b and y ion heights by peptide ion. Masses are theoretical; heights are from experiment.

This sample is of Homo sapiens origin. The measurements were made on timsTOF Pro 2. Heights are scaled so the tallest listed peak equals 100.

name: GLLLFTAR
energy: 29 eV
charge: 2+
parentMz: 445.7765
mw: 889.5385
246.156: 35 [y2],
284.197: 36 [b3],
347.204: 48 [y3],
494.272: 100 [y4],
607.356: 58 [y5],
720.440: 40 [y6]

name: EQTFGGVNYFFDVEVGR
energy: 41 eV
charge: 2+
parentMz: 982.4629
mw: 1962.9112
506.225: 100 [b4],
674.347: 69 [y6],
719.336: 82 [b7],
821.415: 76 [y7],
968.484: 75 [y8],
1131.547: 48 [y9],
1458.701: 54 [y13]

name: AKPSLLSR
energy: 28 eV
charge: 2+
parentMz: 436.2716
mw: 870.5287
262.151: 4 [y2],
297.192: 5 [b3],
375.235: 11 [y3],
384.224: 7 [b4],
488.319: 15 [y4],
575.351: 46 [y5],
672.404: 100 [y6],
800.499: 5 [y7]

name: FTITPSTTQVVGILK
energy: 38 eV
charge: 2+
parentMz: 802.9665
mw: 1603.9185
249.123: 50 [b2],
362.207: 59 [b3],
430.302: 24 [y4],
463.255: 100 [b4],
529.371: 30 [y5],
560.308: 28 [b5],
628.439: 6 [y6],
647.340: 38 [b6],
756.498: 33 [y7],
857.545: 19 [y8],
958.593: 27 [y9],
977.494: 17 [b9],
1045.625: 14 [y10],
1142.678: 93 [y11],
1232.652: 31 [b12],
1243.726: 26 [y12],
1345.736: 16 [b13],
1356.810: 30 [y13],
1458.820: 11 [b14]

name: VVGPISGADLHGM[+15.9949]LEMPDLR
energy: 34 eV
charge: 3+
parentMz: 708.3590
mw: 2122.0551
256.166: 14 [b3],
288.203: 24 [y2],
466.302: 16 [b5],
500.283: 30 [y4],
553.334: 28 [b6],
607.786: 25 [y10++],
631.323: 34 [y5],
664.328: 25 [y11++],
721.842: 27 [y12++],
757.361: 25 [y13++],
760.366: 32 [y6],
785.871: 24 [y14++],
796.420: 11 [b9],
812.397: 27 [b16++],
829.387: 42 [y15++],
873.450: 15 [y7],
885.929: 41 [y16++],
934.456: 33 [y17++],
962.966: 100 [y18++],
1012.501: 19 [y19++],
1077.507: 19 [y9],
1214.566: 8 [y10],
1657.767: 17 [y15]

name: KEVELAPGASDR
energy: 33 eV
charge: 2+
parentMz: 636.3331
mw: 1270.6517
357.213: 75 [b3],
486.256: 100 [b4],
505.237: 40 [y5],
599.340: 74 [b5],
602.289: 66 [y6],
670.377: 23 [b6],
673.326: 79 [y7],
786.410: 59 [y8],
915.453: 32 [y9],
1014.521: 65 [y10],
1097.547: 28 [b11],
1143.564: 51 [y11]

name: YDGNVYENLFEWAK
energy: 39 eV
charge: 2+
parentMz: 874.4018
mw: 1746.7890
404.229: 61 [y3],
450.162: 100 [b4],
533.272: 73 [y4],
549.230: 47 [b5],
680.340: 56 [y5],
712.294: 21 [b6],
793.424: 31 [y6],
841.336: 38 [b7],
907.467: 46 [y7],
955.379: 23 [b8],
1036.510: 40 [y8],
1199.573: 8 [y9],
1215.532: 33 [b10]

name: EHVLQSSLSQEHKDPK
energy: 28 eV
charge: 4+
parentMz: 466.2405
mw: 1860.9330
267.109: 6 [b2],
312.677: 9 [y5++],
347.680: 8 [b6++],
359.193: 15 [y3],
366.177: 17 [b3],
377.198: 10 [y6++],
391.196: 10 [b7++],
447.738: 13 [b8++],
479.261: 6 [b4],
484.743: 100 [y8++],
541.285: 35 [y9++],
584.801: 28 [y10++],
607.320: 16 [b5],
628.318: 5 [y11++],
688.334: 11 [b12++],
692.347: 8 [y12++],
694.352: 22 [b6],
753.389: 5 [y6],
781.384: 7 [b7],
894.468: 4 [b8],
968.480: 17 [y8],
981.500: 5 [b9],
1081.564: 4 [y9],
1168.596: 9 [y10]

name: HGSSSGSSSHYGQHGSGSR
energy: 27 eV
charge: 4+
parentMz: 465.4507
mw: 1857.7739
300.646: 100 [y6++],
393.186: 96 [y8++],
406.204: 56 [y4],
456.184: 55 [b5],
463.226: 57 [y5],
474.718: 70 [y9++],
513.205: 41 [b6],
566.226: 76 [b12++],
586.763: 63 [y11++],
600.237: 44 [b7],
600.285: 30 [y6],
630.255: 95 [b13++],
630.279: 65 [y12++],
687.269: 62 [b8],
702.306: 24 [y14++],
745.822: 69 [y15++],
774.301: 27 [b9],
785.365: 68 [y8],
789.338: 55 [y16++],
911.360: 52 [b10],
948.428: 9 [y9],
1085.487: 27 [y10],
1131.445: 26 [b12]

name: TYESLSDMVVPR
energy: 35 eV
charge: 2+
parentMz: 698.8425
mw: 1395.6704
265.118: 37 [b2],
272.172: 51 [y2],
371.240: 45 [y3],
394.161: 100 [b3],
470.309: 35 [y4],
481.193: 48 [b4],
601.349: 26 [y5],
681.309: 30 [b6],
716.376: 40 [y6],
803.408: 44 [y7],
916.492: 6 [y8],
927.376: 28 [b8],
1003.524: 36 [y9],
1026.445: 32 [b9],
1125.513: 26 [b10],
1132.567: 31 [y10]

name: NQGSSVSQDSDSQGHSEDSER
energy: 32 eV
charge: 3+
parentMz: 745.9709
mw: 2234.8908
243.109: 32 [b2],
300.130: 38 [b3],
387.162: 35 [b4],
391.194: 45 [y3],
474.194: 42 [b5],
506.221: 18 [y4],
566.237: 42 [y10++],
573.263: 16 [b6],
667.266: 40 [y12++],
722.295: 33 [y6],
724.780: 48 [y13++],
788.809: 14 [y14++],
832.325: 55 [y15++],
881.859: 68 [y16++],
916.375: 13 [y8],
925.375: 25 [y17++],
968.891: 19 [y18++],
997.402: 100 [y19++],
1333.525: 18 [y12]

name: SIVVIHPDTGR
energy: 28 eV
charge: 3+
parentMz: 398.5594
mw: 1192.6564
273.138: 20 [y5++],
333.188: 38 [y3],
341.667: 42 [y6++],
448.215: 14 [y4],
497.277: 13 [y9++],
545.268: 100 [y5],
682.327: 33 [y6],
795.411: 34 [y7],
894.479: 11 [y8]

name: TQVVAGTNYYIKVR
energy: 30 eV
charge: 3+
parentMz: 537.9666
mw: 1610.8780
230.114: 16 [b2],
274.187: 76 [y2],
329.182: 32 [b3],
402.282: 22 [y3],
421.250: 77 [y6++],
428.250: 24 [b4],
478.272: 100 [y7++],
499.287: 45 [b5],
515.366: 60 [y4],
528.795: 37 [y8++],
556.309: 25 [b6],
557.306: 84 [y9++],
592.825: 91 [y10++],
642.359: 37 [y11++],
678.430: 79 [y5],
691.893: 18 [y12++],
841.493: 53 [y6],
955.536: 23 [y7],
1056.584: 31 [y8],
1113.605: 91 [y9],
1184.642: 50 [y10],
1283.711: 8 [y11]